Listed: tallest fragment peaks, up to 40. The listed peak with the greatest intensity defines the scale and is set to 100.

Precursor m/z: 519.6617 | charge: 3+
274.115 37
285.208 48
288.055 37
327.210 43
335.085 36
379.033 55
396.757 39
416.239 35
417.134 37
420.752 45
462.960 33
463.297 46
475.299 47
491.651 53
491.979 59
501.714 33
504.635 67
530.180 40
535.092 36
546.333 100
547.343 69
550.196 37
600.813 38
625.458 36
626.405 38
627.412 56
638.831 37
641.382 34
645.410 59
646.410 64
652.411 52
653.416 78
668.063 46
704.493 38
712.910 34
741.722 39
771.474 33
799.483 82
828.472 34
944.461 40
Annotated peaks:
* 475.299 = y4
* 546.333 = y5
* 645.410 = y6
* 652.411 = b6
* 799.483 = b7
Putative IDs:
1) [Acetyl]-ALLRGVFIVAAKRT (very likely, 90%)
Elemental formula: C72H125N21O17; Precursor error: +4.5 ppm; Intensity explained: 18%; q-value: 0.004; Protein: 3-ketoacyl-CoA thiolase, mitochondrial (Acaa2, Q8BWT1); Residues: 2-15; Protein's organism: Mus musculus; Residues whose order the peaks leave open: A1-V6, A11-T14

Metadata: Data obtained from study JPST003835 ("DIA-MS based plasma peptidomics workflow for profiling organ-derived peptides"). Sampled organism(s): Mus musculus. Sample conditions: material: liver; extract: endogenous peptide extract. Sample preparation did not include digestion with a protease. Spectra from timsTOF HT.